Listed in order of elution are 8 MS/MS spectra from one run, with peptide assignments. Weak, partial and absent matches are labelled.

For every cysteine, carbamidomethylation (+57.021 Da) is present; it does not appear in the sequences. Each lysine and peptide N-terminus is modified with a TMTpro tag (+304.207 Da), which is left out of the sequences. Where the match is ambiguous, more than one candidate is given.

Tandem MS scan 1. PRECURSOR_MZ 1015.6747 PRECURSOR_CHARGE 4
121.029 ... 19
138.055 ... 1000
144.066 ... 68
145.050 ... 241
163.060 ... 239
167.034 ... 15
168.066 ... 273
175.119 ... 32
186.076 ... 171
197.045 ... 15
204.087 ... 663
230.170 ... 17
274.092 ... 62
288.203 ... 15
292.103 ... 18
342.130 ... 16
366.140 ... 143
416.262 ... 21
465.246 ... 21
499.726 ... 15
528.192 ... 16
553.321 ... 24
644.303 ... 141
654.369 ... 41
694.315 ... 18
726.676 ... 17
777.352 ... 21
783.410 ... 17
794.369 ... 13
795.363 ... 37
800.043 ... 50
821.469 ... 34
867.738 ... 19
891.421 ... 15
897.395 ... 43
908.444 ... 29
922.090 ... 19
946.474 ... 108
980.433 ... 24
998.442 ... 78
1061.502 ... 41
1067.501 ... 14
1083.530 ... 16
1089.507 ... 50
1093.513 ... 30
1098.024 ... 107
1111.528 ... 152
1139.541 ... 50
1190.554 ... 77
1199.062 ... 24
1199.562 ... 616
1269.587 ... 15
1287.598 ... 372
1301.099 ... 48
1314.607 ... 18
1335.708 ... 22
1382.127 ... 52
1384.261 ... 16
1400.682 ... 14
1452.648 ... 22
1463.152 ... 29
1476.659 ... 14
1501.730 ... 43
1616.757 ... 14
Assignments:
  138.055 ox HexNAc fragment
  204.087 ox HexNAc
  1199.562 Y1++
  1287.598 y10
  168.066 ox HexNAc-2H2O
  186.076 ox HexNAc-H2O
  366.140 ox HexHexNAc
  644.303 y10++
  946.474 y7
  1098.024 Y0++
  1190.554 y9
  144.066 ox HexNAc fragment
  1382.127 Y3++
  800.043 Y1+++
  1301.099 Y2++
  1501.730 y12
  654.369 y5
  1061.502 y8
  795.363 b4
  175.119 y1
  1463.152 Y4++
  908.444 b5
  553.321 y4
  465.246 b1
  777.352 b4-H2O
  416.262 y3
  867.738 Y2+++
  694.315 b3
  783.410 y6
  342.130 int. PED
  528.192 ox Hex2HexNAc
  1269.587 y10-H2O
  891.421 b5-NH3
  288.203 y2
  1616.757 y13
  1400.682 y11
Candidate sequences: {"CNDTIPEDYETHQLR plus an N-glycan near 1865 Da; its composition is open": 0.90}

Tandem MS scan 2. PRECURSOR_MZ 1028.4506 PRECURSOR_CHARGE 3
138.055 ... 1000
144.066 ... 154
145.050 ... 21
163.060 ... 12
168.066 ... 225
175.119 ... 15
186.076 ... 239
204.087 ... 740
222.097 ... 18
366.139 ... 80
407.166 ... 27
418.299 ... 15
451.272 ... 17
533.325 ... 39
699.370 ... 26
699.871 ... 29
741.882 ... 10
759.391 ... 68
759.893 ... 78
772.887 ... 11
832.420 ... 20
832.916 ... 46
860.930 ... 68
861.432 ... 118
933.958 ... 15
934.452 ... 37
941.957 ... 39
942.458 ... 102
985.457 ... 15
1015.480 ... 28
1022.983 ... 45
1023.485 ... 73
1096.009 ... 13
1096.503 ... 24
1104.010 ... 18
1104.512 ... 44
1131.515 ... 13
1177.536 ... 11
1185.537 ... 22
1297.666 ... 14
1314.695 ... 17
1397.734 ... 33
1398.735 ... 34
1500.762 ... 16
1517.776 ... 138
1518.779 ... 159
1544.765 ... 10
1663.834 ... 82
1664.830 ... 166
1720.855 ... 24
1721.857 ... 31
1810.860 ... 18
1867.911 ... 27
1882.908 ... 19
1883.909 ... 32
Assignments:
  138.055 ox HexNAc fragment
  204.087 ox HexNAc
  186.076 ox HexNAc-H2O
  168.066 ox HexNAc-2H2O
  1518.779 Y1 isotope
  144.066 ox HexNAc fragment
  1517.776 Y1
  861.432 Y2++ isotope
  1663.834 Y1+Fuc
  366.139 ox HexHexNAc
  759.893 Y1++ isotope
  1023.485 Y4++ isotope
  860.930 Y2++
  759.391 Y1++
  1022.983 Y4++
  1104.512 Y5++ isotope
  533.325 b2
  941.957 Y3++
  1883.909 Y3 isotope
  1721.857 Y2 isotope
  1720.855 Y2
  832.420 Y1+Fuc++
  1882.908 Y3
  1104.010 Y5++
  1314.695 Y0
  175.119 y1
  418.299 b1
  933.958 Y2+Fuc++
Candidate sequences: {"LDGSTN[Glycan:HexNAc4Hex5Fuc1]FTR": 0.90}

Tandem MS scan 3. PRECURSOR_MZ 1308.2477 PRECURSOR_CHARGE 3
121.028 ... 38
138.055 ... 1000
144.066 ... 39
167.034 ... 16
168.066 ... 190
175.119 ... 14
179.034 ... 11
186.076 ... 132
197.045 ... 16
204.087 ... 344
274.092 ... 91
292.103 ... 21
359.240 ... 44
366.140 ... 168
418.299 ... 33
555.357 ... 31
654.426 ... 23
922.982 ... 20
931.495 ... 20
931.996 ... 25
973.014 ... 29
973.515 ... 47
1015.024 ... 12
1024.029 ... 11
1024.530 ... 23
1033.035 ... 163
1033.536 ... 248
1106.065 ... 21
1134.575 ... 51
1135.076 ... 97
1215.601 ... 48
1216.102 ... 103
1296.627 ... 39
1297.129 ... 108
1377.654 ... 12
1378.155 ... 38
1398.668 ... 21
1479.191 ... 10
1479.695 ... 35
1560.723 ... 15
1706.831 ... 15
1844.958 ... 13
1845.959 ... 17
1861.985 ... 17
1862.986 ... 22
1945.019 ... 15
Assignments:
  138.055 ox HexNAc fragment
  204.087 ox HexNAc
  1033.536 Y1++ isotope
  168.066 ox HexNAc-2H2O
  366.140 ox HexHexNAc
  1033.035 Y1++
  186.076 ox HexNAc-H2O
  1297.129 Y4++ isotope
  1216.102 Y3++ isotope
  1135.076 Y2++ isotope
  274.092 ox NeuAc-H2O
  1134.575 Y2++
  1215.601 Y3++
  359.240 y3
  1296.627 Y4++
  144.066 ox HexNAc fragment
  1378.155 Y5++ isotope
  418.299 b1
  555.357 b2
  931.996 Y0++ isotope
  654.426 b3
  1862.986 Y0 isotope
  292.103 ox NeuAc
  1106.065 Y1+Fuc++
  931.495 Y0++
  1861.985 Y0
  175.119 y1
  1377.654 Y5++
Candidate sequences: {"LHVGNYN[Glycan:HexNAc4Hex5Fuc1NeuAc1]GTAGDALR picked at isotope +1": 0.90}

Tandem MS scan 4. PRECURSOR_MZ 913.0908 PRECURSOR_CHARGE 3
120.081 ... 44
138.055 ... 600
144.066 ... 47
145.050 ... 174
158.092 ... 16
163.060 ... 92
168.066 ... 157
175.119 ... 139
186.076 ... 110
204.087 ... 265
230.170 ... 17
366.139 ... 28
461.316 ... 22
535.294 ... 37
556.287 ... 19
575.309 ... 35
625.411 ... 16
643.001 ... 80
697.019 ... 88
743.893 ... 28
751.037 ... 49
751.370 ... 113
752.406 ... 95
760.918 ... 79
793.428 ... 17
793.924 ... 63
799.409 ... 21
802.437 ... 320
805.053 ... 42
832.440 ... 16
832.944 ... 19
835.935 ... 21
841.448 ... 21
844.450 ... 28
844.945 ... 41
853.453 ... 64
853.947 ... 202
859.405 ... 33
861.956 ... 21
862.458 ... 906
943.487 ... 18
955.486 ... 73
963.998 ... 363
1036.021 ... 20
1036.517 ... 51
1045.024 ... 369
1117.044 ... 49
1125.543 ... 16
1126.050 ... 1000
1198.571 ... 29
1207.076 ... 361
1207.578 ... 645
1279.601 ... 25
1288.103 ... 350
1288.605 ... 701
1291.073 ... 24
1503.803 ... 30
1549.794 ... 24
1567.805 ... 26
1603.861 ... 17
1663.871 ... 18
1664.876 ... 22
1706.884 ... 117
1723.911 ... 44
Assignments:
  1126.050 Y4++
  862.458 Y1++
  1207.578 Y5++ isotope
  138.055 ox HexNAc fragment
  1045.024 Y3++
  963.998 Y2++
  1207.076 Y5++
  204.087 ox HexNAc
  168.066 ox HexNAc-2H2O
  175.119 y1
  751.370 Y4+++ isotope
  186.076 ox HexNAc-H2O
  697.019 Y3+++
  643.001 Y2+++
  760.918 Y0++
  751.037 Y4+++
  144.066 ox HexNAc fragment
  120.081 F immonium
  1723.911 Y1
  805.053 Y5+++
  575.309 Y1+++
  366.139 ox HexHexNAc
  461.316 b1
  799.409 y7
  556.287 y4
  158.092 y1-NH3
Candidate sequences: {"RFN[Glycan:HexNAc2Hex5]GSVSFFR": 0.90}

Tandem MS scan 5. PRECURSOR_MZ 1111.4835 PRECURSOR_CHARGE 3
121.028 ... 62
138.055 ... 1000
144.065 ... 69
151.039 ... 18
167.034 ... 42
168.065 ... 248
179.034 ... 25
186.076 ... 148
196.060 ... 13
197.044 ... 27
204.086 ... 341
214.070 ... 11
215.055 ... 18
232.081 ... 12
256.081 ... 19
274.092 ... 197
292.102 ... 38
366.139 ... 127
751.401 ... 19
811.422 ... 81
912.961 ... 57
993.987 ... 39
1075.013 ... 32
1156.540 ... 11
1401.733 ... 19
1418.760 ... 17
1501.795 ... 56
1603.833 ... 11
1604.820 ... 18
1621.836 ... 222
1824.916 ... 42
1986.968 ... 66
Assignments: none
Candidate sequences: unknown

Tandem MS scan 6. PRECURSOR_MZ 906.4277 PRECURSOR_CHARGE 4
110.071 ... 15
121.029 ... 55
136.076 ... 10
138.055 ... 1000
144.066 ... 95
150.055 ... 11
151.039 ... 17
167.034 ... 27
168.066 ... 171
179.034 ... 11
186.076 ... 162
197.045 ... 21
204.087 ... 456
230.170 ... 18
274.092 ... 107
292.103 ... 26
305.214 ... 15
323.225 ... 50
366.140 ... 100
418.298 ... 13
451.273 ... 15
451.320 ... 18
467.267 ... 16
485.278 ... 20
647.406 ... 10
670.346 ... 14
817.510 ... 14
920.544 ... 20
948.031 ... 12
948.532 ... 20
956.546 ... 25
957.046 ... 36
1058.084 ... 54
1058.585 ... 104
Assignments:
  138.055 ox HexNAc fragment
  204.087 ox HexNAc
  168.066 ox HexNAc-2H2O
  186.076 ox HexNAc-H2O
  274.092 ox NeuAc-H2O
  1058.585 Y1++ isotope
  366.140 ox HexHexNAc
  144.066 ox HexNAc fragment
  1058.084 Y1++
  957.046 Y0++ isotope
  292.103 ox NeuAc
  956.546 Y0++
  451.320 y1
  305.214 cleaved tag
  817.510 b5
  418.298 b1
  647.406 b3
Candidate sequences: {"LTQGICLEQN[Glycan:HexNAc3Hex5NeuAc1]K": 0.90}

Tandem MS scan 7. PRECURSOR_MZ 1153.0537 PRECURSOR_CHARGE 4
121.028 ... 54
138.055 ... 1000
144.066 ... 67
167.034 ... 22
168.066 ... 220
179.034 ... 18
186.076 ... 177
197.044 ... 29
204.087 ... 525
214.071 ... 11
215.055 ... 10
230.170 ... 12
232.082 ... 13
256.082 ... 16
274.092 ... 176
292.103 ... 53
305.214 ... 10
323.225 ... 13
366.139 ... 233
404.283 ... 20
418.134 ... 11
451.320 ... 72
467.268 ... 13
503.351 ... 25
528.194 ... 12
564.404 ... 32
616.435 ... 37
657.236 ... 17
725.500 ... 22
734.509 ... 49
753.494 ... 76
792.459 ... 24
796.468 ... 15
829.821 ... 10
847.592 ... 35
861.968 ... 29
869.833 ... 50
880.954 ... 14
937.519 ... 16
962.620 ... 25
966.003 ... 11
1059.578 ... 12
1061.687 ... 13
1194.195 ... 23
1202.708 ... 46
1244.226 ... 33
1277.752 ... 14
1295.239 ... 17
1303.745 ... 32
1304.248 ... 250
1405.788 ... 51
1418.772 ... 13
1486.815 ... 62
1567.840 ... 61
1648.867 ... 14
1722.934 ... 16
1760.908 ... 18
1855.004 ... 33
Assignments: none
Candidate sequences: none found

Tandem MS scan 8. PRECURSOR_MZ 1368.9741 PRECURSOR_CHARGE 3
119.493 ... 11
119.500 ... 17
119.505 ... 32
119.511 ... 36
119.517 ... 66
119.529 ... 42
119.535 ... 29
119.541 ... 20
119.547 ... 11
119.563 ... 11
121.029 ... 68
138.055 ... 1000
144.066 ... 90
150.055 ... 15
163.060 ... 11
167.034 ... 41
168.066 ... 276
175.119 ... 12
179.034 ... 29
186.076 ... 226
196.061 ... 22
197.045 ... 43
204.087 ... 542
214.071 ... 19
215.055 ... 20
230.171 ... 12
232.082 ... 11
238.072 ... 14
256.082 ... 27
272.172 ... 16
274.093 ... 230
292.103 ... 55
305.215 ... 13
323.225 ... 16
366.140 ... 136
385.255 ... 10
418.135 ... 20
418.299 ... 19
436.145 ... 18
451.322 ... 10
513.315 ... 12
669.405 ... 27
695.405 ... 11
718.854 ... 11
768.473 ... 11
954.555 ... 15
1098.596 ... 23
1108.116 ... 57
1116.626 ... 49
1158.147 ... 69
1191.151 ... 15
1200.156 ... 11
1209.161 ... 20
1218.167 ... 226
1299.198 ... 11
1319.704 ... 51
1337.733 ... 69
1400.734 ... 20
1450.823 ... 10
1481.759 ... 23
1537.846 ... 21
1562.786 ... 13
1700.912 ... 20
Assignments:
  138.055 ox HexNAc fragment
  204.087 ox HexNAc
  168.066 ox HexNAc-2H2O
  274.093 ox NeuAc-H2O
  1218.167 Y1++
  186.076 ox HexNAc-H2O
  366.140 ox HexHexNAc
  144.066 ox HexNAc fragment
  1337.733 y12
  292.103 ox NeuAc
  1116.626 Y0++
  669.405 y6
  1481.759 Y4++
  1537.846 y14
  1700.912 y15
  1400.734 Y3++
  418.299 b1
  272.172 y2
  954.555 y8
  305.215 cleaved tag
  1562.786 Y5++
  175.119 y1
  513.315 y4
  768.473 y7
  695.405 b3
  1450.823 y13
  385.255 y3
Candidate sequences: {"LN[Glycan:HexNAc3Hex6NeuAc1]YSLPTGQWVGVQLPR": 0.90}

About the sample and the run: The sample was sourced from Homo sapiens. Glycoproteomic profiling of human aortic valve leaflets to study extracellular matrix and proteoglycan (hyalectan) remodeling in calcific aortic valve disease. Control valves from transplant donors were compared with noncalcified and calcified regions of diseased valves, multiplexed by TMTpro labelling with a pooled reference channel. Guanidine HCl extracts of valve leaflets; reduction, alkylation, trypsin/LysC digestion, C18 cleanup, TMTpro 16plex labelling, HILIC-Z glycopeptide enrichment into 16 fractions; nanoLC C18 on Orbitrap Ascend with HCD-alt-EThcD. Experimental condition: material: aortic valve leaflet; extract: guanidine HCl extract, glycopeptide enriched (HILIC-Z); multiplexed groups: control valve, noncalcified and calcified regions of diseased valve, pooled reference. The peptides come from proteins digested with trypsin. Instrument: Orbitrap Ascend (fragmentation by HCD).